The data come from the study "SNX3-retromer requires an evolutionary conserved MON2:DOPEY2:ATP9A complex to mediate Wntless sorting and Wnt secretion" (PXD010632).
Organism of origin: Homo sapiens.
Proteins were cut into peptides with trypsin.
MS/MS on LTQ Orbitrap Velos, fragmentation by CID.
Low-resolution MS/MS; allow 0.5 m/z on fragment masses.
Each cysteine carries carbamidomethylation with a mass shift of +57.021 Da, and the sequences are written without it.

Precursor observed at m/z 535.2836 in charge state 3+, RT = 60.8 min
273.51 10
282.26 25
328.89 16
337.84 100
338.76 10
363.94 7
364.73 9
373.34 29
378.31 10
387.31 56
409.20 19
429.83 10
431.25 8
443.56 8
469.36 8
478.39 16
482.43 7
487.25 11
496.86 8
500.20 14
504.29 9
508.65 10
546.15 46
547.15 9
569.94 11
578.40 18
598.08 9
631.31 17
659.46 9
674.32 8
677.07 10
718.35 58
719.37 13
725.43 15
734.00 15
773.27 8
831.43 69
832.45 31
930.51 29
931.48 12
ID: HGVDHQVISVTFEK[Label:13C(6)15N(2)]
P(correct): 99%
Modified residues: a heavy SILAC label on K14; Theoretical neutral mass: 1602.8246 Da; Explained intensity: 72%; Bond coverage: 9 of 13; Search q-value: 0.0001; Source protein: Spliceosome associated factor 3, U4/U6 recycling protein (SART3, Q15020); Residues: 392-405; Protein's organism: Homo sapiens; Observed mass: 1602.829 Da
Labelled peaks: 273.51 [b5^2]; 337.84 [b6^2]; 378.31 [b7-18^2]; 387.31 [b7^2]; 409.20 [b4]; 431.25 [y3]; 443.56 [b8^2]; 487.25 [b9^2]; 546.15 [b5]; 547.15 [b5+i]; 578.40 [b11-18^2]; 631.31 [y5]; 674.32 [b6]; 718.35 [y6]; 719.37 [y6+i]; 725.43 [b13^2]; 734.00 [y13^2]; 773.27 [b7]; 831.43 [y7]; 832.45 [y7+i]; 930.51 [y8]; 931.48 [y8+i]